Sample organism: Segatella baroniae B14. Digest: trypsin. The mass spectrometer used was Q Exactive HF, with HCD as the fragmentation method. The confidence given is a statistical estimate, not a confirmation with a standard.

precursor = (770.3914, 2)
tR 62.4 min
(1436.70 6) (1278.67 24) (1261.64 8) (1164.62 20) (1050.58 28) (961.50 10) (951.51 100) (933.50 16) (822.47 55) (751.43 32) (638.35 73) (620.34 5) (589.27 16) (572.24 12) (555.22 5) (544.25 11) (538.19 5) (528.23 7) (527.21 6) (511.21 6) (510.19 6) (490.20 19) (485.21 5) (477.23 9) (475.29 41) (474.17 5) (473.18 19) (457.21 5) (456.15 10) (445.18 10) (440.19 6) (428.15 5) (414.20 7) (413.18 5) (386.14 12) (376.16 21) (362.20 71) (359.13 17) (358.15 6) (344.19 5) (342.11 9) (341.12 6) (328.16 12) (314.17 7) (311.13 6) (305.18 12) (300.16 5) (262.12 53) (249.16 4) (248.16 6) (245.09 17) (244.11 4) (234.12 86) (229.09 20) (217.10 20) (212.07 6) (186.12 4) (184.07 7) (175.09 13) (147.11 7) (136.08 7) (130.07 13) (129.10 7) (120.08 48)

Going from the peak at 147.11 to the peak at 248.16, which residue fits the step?
The spacing of 101.05 matches threonine (T), whose residue mass is 101.05.

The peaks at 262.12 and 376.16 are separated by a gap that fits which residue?
Here the gap is 114.04, a match for asparagine (N) with its residue mass of 114.04.

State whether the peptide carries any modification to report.
Negative.

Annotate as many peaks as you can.
120.08,imm F
129.10,y1-H2O
136.08,imm Y
147.11,y1
229.09,int. NN
234.12,a2
244.11,b2-H2O
245.09,b2-NH3
248.16,y2
262.12,b2
300.16,int. VEA
305.18,y3
314.17,int. EAI
328.16,int. NNV
344.19,y4-H2O
358.15,b3-H2O
359.13,b3-NH3
362.20,y4
376.16,b3
414.20,int. NVEA
473.18,b4-NH3
475.29,y5
477.23,int. EAIY
490.20,b4
572.24,b5-NH3
589.27,b5
620.34,y6-H2O
638.35,y6
751.43,y7
822.47,y8
933.50,y9-H2O
951.51,y9
1050.58,y10
1164.62,y11
1261.64,y12-NH3
1278.67,y12

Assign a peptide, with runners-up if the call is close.
NFNNVEAIYIGGTK (high, 99%)

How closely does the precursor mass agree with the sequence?
-3.0 ppm, based on a calculated m/z of 770.3937.

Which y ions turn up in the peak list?
y1, y2, y3, y4, y5, y6, y7, y8, y9, y10, y11 and y12.

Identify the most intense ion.
m/z: 951.51 | Ion: y9 | Description: the last 9 residues (EAIYIGGTK), charge 1+

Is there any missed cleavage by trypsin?
Missed sites: 0.